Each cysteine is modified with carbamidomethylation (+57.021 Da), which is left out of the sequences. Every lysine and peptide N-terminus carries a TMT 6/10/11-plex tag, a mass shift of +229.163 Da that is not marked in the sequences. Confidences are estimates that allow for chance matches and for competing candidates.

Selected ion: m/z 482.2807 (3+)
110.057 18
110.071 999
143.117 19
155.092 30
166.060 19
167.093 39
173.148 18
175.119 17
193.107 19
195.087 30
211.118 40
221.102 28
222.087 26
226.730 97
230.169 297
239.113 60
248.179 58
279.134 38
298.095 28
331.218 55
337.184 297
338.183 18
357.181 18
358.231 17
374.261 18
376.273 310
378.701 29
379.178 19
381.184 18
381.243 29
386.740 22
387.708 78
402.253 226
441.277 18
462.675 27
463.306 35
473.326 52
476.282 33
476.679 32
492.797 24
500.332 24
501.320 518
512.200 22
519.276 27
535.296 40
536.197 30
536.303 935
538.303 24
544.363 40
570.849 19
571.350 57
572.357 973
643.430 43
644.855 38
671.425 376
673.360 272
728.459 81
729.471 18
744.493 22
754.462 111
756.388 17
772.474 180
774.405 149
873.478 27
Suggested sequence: TAVAVTHCK
Assignment confidence: very high
Elemental formula: C57[13C]8H111N15[15N]2O17S
Error: -4.9 ppm
Explained intensity: 85%
Observed mass: 1443.820 Da
Residues the ladder does not order: none
Labelled peaks: 110.071: Imm-H, 211.118: internal TH-CO, 221.102: internal TH-H2O, 230.169: whole tag, 239.113: internal TH, 298.095: internal HC, 331.218: b(1), 337.184: y(3)++, 338.183: internal VTH, 374.261: a(2), 376.273: y(1), 378.701: y(4)-H2O++, 387.708: y(4)++, 402.253: b(2), 473.326: a(3), 476.282: precursor-H2O+++, 501.320: b(3), 519.276: y(2)-NH3, 536.303: y(2), 544.363: a(4), 572.357: b(4), 643.430: a(5), 671.425: b(5), 673.360: y(3), 754.462: b(6)-H2O, 756.388: y(4)-H2O, 772.474: b(6), 774.405: y(4), 873.478: y(5)

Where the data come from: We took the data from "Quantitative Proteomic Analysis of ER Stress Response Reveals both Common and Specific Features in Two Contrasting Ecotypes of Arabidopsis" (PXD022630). The sample was obtained from Arabidopsis thaliana. The sample: material: whole seedlings. Proteins were proteolysed with trypsin. Fragment spectra were generated by HCD and measured on Q Exactive.